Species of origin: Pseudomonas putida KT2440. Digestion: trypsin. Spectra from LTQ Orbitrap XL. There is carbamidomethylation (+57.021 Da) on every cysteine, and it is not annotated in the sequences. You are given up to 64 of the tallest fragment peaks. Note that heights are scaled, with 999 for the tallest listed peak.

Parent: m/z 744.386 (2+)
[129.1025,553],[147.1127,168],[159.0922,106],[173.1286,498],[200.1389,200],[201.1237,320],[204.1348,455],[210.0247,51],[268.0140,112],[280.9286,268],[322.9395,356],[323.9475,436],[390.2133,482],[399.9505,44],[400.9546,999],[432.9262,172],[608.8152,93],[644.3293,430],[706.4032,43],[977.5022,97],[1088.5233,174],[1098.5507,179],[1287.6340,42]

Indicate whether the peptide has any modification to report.
Nope.

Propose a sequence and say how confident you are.
TVAKDHAFEVWGK
Est. probability: 99%
Alternatives: none

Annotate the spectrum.
129.10 -> y1-H2O; 173.13 -> a2; 390.21 -> y3; 204.13 -> y2; 644.33 -> y11^2+; 201.12 -> b2; 200.14 -> AK internal; 1098.55 -> b10; 1088.52 -> y9; 147.11 -> y1; 159.09 -> imm(W); 608.82 -> y10^2+; 1287.63 -> y11